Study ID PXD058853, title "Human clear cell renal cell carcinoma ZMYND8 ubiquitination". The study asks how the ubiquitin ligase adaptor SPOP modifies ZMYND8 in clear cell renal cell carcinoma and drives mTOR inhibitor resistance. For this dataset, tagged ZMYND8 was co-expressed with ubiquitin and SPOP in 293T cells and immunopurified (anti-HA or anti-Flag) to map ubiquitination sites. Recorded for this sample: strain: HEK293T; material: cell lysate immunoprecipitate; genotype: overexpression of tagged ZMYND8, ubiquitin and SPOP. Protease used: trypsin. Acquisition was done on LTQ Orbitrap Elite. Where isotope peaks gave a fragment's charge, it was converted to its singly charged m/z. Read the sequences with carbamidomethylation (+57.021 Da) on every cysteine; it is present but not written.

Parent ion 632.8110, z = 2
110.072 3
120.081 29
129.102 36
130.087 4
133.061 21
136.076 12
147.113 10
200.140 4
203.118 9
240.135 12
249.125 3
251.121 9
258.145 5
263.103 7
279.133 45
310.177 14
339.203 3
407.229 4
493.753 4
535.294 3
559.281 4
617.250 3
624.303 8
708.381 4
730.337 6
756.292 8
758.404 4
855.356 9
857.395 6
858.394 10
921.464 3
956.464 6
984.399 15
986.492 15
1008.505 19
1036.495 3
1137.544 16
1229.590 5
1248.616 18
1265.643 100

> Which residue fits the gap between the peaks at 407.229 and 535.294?
Subtraction gives 128.065, which matches the residue mass of glutamine (Q) (128.059).

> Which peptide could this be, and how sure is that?
FMNSHLQKPY
Certainty: almost certain
Not ruled out: none close

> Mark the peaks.
m/z 279.133: y2+
m/z 407.229: y3+
m/z 535.294: y4+
m/z 559.281: y9++
m/z 617.250: b5+
m/z 730.337: b6+
m/z 858.394: b7+
m/z 986.492: b8+
m/z 493.753: b8++
m/z 251.121: a2+
m/z 624.303: parent-NH3++
m/z 110.072: immonium H
m/z 120.081: immonium F
m/z 136.076: immonium Y

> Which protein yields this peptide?
Probable ATP-dependent RNA helicase DDX6 (DDX6, P26196), residues 287 to 296.

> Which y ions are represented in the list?
y2, y3, y4 and y9.

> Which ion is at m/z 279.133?
The signal at m/z 279.133 is annotated y2+: the last 2 residues (PY), charge 1+.